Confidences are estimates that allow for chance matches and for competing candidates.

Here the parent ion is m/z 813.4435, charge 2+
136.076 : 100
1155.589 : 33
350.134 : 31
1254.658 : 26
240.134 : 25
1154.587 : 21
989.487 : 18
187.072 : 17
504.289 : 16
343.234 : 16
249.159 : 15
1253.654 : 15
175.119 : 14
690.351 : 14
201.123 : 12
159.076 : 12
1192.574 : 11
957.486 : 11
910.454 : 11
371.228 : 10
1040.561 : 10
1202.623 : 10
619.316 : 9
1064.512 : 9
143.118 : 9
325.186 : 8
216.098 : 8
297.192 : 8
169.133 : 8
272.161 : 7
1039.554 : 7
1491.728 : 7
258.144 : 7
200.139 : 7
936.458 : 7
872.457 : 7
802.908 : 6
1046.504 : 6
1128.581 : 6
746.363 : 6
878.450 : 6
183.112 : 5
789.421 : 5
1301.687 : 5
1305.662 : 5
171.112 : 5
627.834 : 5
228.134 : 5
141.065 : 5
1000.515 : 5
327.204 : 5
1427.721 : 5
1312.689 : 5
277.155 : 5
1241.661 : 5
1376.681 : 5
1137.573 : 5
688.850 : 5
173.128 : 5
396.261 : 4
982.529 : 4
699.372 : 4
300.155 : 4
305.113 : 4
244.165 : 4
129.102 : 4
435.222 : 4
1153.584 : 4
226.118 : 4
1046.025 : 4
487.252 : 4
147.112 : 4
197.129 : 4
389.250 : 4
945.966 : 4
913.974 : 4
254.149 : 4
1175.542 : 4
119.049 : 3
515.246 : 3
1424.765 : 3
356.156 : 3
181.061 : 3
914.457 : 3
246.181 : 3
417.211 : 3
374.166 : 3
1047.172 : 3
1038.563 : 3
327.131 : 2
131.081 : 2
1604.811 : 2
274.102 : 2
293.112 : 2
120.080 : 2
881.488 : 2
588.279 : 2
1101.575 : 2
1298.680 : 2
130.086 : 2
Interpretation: AGPVVTDEGNLVIDVK (good, 90%)
Modified residues: none; Chemical formula: C71H120N18O25; Precursor error: +3.2 ppm; Explained intensity: 6%; Bond coverage: 6 of 15; Measured neutral mass: 1624.872 Da; Order not fixed by the main ion series: A1-P3, D7-D14
Matched peaks: 129.102 is y1-H2O | 130.086 is y1-NH3 | 147.112 is y1 | 226.118 is b3 | 246.181 is y2 | 297.192 is a4 | 325.186 is b4 | 1101.575 is y10 | 1202.623 is y11 | 1301.687 is y12
Probable co-eluting peptide: GEYLSASQLDALQQM[+15.9949]VADSNKR (3+), giving 175.119 is y1 | 187.072 is b2 | 350.134 is b3 | 504.289 is y4 | 619.316 is y5 | 690.351 is y6 | 789.421 is y7 | 936.458 is y8 | 1064.512 is y9 | 1192.574 is y10 | 1305.662 is y11 | 1491.728 is y13 | 1604.811 is y14

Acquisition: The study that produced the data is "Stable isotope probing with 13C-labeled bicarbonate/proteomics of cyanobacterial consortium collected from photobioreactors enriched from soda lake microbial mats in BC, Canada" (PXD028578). Sample details: organism: cyanobacterial consortium (Candidatus Phormidium alkaliphilum with heterotrophic bacteria); material: cell pellet; treatment: 13C-bicarbonate (2% 13C); setting: stirred photobioreactor, 16:8 h light:dark. Protein digestion was performed with trypsin. Precursors were fragmented using HCD; instrument: Q Exactive.